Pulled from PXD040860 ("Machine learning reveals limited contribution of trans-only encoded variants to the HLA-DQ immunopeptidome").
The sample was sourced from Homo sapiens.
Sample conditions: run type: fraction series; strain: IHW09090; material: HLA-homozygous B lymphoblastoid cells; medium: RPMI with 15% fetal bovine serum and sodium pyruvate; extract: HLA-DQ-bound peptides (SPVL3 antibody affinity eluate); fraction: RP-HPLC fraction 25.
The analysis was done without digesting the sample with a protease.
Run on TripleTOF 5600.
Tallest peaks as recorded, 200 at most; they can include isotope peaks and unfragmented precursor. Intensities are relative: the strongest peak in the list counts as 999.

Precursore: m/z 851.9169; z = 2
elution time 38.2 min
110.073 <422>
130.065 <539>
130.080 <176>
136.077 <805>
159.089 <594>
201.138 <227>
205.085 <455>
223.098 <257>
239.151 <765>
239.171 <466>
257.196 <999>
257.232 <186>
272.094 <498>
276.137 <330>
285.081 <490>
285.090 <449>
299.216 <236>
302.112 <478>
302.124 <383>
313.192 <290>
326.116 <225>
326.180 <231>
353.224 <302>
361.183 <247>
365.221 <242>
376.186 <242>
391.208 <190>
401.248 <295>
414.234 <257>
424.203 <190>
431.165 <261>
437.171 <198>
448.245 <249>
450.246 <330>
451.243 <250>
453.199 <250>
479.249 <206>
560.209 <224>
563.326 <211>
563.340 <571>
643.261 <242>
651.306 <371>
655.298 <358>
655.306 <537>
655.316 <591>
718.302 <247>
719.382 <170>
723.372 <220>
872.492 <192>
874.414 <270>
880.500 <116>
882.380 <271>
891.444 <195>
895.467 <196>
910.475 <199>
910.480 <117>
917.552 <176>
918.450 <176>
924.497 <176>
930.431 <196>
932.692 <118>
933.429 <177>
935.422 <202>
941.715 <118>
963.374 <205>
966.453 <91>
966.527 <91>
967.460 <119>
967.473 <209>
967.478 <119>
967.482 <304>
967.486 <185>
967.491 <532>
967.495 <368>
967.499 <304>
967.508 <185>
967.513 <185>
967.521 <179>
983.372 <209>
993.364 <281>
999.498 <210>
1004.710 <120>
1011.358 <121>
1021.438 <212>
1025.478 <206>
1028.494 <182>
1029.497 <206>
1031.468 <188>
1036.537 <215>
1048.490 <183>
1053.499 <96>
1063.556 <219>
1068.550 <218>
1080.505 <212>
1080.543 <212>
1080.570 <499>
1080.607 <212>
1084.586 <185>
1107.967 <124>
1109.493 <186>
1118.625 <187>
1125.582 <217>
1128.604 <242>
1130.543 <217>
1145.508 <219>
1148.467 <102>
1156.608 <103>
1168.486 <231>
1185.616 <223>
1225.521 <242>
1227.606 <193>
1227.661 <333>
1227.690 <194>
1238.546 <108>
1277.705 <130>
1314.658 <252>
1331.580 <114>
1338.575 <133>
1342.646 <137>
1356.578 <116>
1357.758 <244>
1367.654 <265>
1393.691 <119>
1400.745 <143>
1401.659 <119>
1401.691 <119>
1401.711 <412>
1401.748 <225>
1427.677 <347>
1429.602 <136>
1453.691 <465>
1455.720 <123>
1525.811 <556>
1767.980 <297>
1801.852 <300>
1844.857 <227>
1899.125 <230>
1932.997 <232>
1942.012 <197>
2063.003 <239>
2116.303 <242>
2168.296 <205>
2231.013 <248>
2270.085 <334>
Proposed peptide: WDSSFLGGVVHLEAGE
How sure: 99%
Other possibilities: none in contention
Theoretical neutral mass: 1701.7999 Da; Mass error: +11.4 ppm; Cleavages seen: 10 of 15; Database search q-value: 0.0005; Taxon: Homo sapiens
Annotated peaks: 159.09: Imm-W | 655.31: y6 | 1080.57: y11 | 302.11: b2 | 205.09: y2 | 110.07: Imm-H | 1401.71: y14 | 1427.68: b13 | 1227.66: y12 | 967.48: y10 | 1314.66: y13 | 718.30: b6-H2O | 1185.62: b11 | 910.48: y9 | 1048.49: b10